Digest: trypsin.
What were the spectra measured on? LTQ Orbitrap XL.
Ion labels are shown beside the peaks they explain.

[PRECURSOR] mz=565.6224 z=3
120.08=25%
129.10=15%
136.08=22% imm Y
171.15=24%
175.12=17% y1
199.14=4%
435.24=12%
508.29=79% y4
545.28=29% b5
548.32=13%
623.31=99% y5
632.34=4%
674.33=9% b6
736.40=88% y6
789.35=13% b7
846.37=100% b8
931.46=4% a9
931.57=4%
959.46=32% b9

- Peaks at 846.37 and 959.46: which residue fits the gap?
  Observed 113.09, residue mass 113.08, matched to leucine or isoleucine (L/I).

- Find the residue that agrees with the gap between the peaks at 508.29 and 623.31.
  It works out to 115.02, which fits aspartate (D) (residue mass 115.03).

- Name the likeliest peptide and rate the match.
  RMSGLEDGIIDGLYR, probability 99%

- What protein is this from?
  Dyp-type peroxidase family protein (PP_3248, Q88HV5), residues 245 to 259.